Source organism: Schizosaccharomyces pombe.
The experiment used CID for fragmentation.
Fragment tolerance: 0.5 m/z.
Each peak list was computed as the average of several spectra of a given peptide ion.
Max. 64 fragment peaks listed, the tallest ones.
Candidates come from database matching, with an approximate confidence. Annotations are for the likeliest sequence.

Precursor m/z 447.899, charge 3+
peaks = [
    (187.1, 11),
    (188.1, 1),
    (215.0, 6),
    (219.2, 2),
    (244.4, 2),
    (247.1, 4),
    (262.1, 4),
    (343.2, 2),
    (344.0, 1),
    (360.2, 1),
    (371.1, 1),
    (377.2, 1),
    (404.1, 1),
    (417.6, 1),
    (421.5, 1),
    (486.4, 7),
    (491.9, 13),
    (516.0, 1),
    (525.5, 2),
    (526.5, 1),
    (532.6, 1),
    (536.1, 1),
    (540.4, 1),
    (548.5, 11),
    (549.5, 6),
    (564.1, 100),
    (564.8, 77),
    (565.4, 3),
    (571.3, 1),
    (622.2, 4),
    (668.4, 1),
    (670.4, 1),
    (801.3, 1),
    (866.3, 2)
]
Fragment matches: 486.4: y9^2+; 564.1: y11^2+ +GV; 215.0: b2 +TI; 187.1: a2
Candidates: {"TIGVAVMVHGDDK": 0.99}
Mods: none; Calculated monoisotopic mass: 1340.6758 Da; Residues whose order the peaks leave open: T1-I2, G3-V4, A5-K13